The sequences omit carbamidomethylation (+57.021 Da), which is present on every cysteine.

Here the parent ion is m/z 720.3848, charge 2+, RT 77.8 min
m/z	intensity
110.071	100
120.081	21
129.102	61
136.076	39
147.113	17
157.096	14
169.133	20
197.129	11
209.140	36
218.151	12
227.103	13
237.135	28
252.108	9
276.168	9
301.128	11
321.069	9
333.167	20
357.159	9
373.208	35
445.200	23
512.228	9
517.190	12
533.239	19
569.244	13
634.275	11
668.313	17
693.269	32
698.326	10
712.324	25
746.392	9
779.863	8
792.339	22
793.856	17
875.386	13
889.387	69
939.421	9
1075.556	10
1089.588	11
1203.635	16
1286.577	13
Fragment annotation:
* 110.071 = H immonium
* 120.081 = F immonium
* 209.140 = a2
* 218.151 = y2
* 237.135 = b2
* 333.167 = b3-H2O
* 746.392 = b7
* 1075.556 = b10
* 1089.588 = y10
* 1203.635 = y11
Potential peptides:
1) HVNPVQALSEFKA [85%]
Modifications: none
Chemical formula: C65H102N18O19
Matched intensity: 31%
Backbone bonds with an ion: 5 of 12
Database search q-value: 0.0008
Protein match: Catenin alpha-1 (CTNNA1, P35221)
Protein's organism: Homo sapiens
Peptide ends: one end was not made by the enzyme
Residues whose order the peaks leave open: H1-V2, P4-A7, L8-E10, K12-A13

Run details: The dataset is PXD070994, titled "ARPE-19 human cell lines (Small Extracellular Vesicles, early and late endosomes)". The biological material was derived from Homo sapiens. Fractions in SDS/DTT were cleaned with 8 M urea on filter columns, reduced and alkylated, then trypsin-digested overnight. Nano-LC on in-house C18 columns with a 113 min gradient, positive-mode top-15 DDA HCD on an Orbitrap; label-free. Experimental condition: strain: ARPE-19; material: late endosomes; genotype: wild type. Proteins were proteolysed with trypsin. Mass spectrometer: Q Exactive HF.